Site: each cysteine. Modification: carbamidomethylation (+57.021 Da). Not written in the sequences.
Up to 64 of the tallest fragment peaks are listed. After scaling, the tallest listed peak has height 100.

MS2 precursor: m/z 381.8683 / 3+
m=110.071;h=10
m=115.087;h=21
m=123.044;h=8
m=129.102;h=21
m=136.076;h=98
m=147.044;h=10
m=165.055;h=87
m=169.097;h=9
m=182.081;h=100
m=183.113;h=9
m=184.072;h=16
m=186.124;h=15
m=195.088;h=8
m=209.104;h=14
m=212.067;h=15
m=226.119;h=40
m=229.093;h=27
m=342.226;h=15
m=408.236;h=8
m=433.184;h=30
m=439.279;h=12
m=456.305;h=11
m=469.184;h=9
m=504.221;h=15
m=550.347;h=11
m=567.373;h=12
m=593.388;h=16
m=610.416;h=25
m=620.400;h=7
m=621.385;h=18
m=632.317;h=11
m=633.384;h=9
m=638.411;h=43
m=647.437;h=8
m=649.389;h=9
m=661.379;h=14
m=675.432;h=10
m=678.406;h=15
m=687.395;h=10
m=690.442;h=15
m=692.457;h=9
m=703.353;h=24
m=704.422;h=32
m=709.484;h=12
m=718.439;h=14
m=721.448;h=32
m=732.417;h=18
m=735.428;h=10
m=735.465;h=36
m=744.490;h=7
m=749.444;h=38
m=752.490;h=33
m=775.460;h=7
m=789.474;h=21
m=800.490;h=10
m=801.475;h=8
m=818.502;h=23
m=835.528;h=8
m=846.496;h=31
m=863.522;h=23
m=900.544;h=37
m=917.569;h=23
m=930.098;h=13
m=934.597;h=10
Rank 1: INNVAKAHGGY
Certainty: 99%
Monoisotopic mass: 1142.5833 Da
Precursor error: -0.2 ppm
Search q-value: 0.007
From protein: ATP synthase subunit beta, mitochondrial (atp-2, P46561)
Residues: 229-239
Protein's organism: Caenorhabditis elegans
Order not fixed by the main ion series: I1-V4, H8-G10
Annotated peaks: 182.08 = y1 | 136.08 = immonium Y | 433.18 = y4 | 703.35 = y7 | 504.22 = y5 | 632.32 = y6 | 110.07 = immonium H | 408.24 = internal-AKAH

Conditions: Taxonomy: Caenorhabditis elegans. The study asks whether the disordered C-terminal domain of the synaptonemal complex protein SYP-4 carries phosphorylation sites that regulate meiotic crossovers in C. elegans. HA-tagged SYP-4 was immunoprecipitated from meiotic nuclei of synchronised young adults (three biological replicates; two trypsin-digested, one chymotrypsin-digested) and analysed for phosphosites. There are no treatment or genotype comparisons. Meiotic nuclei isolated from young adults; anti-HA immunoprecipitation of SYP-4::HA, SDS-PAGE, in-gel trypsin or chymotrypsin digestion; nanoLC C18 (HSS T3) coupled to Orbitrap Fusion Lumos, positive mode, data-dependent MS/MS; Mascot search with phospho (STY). Sample details: strain: syp-4::ha(ie29); gfp::cosa-1(meIs8); genotype: HA-tagged SYP-4, GFP-tagged COSA-1; material: meiotic nuclei from germline; time: young adult (48 hours after L1); medium: peptone-enriched nematode growth medium with E. coli OP50; treatment: bait: anti-HA antibody (SYP-4::HA); extract: anti-HA immunoprecipitation, in-gel digestion. Proteolysis was carried out with chymotrypsin.